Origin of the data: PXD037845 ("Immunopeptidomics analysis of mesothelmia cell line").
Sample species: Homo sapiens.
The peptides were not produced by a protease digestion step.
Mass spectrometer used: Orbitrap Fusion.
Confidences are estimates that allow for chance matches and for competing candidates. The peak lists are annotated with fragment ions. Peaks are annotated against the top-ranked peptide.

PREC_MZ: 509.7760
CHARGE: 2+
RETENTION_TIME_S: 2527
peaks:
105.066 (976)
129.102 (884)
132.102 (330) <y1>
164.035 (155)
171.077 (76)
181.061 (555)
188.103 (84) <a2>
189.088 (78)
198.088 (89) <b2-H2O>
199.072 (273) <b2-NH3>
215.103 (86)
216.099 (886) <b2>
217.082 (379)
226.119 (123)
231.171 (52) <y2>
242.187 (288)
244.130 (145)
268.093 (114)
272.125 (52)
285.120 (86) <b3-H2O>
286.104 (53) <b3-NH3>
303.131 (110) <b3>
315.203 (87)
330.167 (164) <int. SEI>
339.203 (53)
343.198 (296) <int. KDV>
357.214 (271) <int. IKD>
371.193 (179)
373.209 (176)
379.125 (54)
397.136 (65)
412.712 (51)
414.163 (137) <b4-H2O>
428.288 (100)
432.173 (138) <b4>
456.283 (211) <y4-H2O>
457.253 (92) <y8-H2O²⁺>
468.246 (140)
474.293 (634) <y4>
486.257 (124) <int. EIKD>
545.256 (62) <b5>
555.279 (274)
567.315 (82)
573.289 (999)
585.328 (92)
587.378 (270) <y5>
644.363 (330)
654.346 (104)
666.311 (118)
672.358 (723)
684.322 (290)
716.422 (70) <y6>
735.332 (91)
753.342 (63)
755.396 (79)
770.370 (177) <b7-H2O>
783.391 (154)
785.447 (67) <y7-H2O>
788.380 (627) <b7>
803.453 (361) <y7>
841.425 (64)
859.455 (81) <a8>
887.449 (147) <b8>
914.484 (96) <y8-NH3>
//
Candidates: {"SQSEIKDVL": "99%"}
Mods: none; Elemental formula: C43H75N11O17; Monoisotopic mass: 1017.5342 Da; Precursor error: +3.1 ppm; Share of listed intensity explained: 42%; Cleavages seen: 6 of 8; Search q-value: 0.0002; Protein: Liprin-alpha-1 (PPFIA1, Q13136); Protein positions: 1041-1049; Measured neutral mass: 1017.537 Da; Order taken from the database: S1-Q2, K6-D7